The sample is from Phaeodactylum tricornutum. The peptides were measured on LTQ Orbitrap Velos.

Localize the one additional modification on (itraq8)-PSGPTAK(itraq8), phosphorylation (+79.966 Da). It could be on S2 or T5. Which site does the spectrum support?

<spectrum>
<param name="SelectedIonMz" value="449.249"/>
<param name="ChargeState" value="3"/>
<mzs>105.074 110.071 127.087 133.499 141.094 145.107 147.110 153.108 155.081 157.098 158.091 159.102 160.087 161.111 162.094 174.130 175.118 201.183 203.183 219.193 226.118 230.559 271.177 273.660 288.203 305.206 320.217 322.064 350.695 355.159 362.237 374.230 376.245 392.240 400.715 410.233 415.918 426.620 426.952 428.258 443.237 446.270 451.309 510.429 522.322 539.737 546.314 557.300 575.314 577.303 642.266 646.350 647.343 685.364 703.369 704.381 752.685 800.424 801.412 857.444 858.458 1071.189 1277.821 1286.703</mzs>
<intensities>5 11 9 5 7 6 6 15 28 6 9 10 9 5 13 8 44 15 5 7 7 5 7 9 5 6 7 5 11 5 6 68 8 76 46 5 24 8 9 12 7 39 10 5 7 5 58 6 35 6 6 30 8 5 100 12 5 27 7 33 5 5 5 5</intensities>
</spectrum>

For y4++ at 400.715, b3 at 546.314 and y3 at 703.369, T5 gives a match and placement on S2 gives none. The peptide is (itraq8)-PSGPT(ph)AK(itraq8), with the modification on T5.

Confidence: highly likely
Ion assignments: 703.369 is y3 | 800.424 is y4 | 400.715 is y4++ | 857.444 is y5 | 546.314 is b3 | 685.364 is y3-H2O | 704.381 is y3 isotope | 858.458 is y5 isotope